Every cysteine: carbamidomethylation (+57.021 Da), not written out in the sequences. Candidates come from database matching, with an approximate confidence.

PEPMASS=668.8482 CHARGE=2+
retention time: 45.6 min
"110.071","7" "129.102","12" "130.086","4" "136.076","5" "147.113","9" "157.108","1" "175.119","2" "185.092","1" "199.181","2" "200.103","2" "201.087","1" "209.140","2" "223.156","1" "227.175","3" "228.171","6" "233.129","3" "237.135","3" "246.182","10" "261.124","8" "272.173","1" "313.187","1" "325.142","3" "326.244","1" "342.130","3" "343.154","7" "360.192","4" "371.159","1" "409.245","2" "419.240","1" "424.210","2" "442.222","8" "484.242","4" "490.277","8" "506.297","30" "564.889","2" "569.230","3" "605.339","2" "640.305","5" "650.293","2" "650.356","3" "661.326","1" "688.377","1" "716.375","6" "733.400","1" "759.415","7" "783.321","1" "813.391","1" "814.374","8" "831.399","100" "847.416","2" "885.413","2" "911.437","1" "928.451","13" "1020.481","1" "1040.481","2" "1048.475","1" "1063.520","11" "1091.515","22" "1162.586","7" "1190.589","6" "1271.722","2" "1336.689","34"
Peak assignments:
m/z 129.102: y1-H2O
m/z 130.086: y1-NH3
m/z 136.076: Y immonium
m/z 147.113: y1
m/z 228.171: y2-H2O
m/z 233.129: int PY-CO
m/z 246.182: y2
m/z 261.124: int PY
m/z 342.130: int PED
m/z 360.192: int PYV
m/z 409.245: y3
m/z 419.240: b3
m/z 424.210: y7++
m/z 490.277: b4
m/z 506.297: y4
m/z 688.377: a6
m/z 716.375: b6
m/z 813.391: b7-H2O
m/z 814.374: b7-NH3
m/z 831.399: b7
m/z 847.416: y7
m/z 928.451: b8
m/z 1063.520: a9
m/z 1091.515: b9
m/z 1162.586: y10-H2O
m/z 1190.589: b10
m/z 1336.689: p
Putative peptide: RYVAPEDPYVK, probability 99%
Elemental formula: C62H93N15O18 | Calculated mass: 1335.6823 Da | Precursor mass error: -0.3 ppm | Backbone bonds with an ion: 7 of 10 | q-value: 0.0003 | Neutral mass: 1335.682 Da

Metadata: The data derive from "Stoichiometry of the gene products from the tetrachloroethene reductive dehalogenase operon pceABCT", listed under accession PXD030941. For digestion, trypsin was used. Analysis was carried out on Orbitrap Exploris 480.